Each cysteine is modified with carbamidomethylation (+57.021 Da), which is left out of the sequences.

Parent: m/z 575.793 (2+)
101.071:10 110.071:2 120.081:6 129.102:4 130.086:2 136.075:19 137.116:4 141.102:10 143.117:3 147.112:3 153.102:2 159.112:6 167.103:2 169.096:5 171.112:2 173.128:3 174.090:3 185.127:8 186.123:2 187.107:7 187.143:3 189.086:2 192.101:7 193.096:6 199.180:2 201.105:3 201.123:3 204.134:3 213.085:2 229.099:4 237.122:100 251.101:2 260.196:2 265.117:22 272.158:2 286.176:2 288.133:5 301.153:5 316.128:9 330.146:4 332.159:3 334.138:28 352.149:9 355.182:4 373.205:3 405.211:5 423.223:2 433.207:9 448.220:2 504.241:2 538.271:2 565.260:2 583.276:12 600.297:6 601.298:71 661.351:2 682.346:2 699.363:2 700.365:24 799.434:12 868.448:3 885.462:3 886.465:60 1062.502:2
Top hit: TYSVVPMTSR(+10)
P(correct): 99%
Backbone bonds with an ion: 8 of 9; Source protein: DNA-dependent protein kinase catalytic subunit (PRKDC, P78527); Residues: 3790-3799; Protein's organism: Homo sapiens; Precursor neutral mass: 1149.571 Da; Order taken from the database: T1-Y2
Assigned peaks: 136.075 = Y immonium | 159.112 = internal SV-28 | 169.096 = internal SV-18 | 185.127 = y1 | 187.107 = internal SV | 189.086 = internal TS | 201.105 = internal PM-28 | 229.099 = internal PM | 237.122 = a2 | 251.101 = internal YS | 265.117 = b2 | 272.158 = y2 | 286.176 = internal SVV | 301.153 = y5^2 | 330.146 = internal PMT | 334.138 = b3-18 | 352.149 = b3 | 373.205 = y3 | 433.207 = b4-18 | 504.241 = y4 | 601.298 = y5 | 700.365 = y6 | 799.434 = y7 | 868.448 = y8-18 | 886.465 = y8

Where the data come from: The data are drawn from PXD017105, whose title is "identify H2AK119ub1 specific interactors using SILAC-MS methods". This sample is of Homo sapiens origin. Recorded for this sample: strain: HEK293T; material: nuclear extract pull-down; extract: mononucleosome pull-down, in-gel digest; bait: H2AK119ub1 mononucleosome and unmodified H2A mononucleosome mixed. Digestion enzyme: trypsin. Acquisition: HCD on Q Exactive.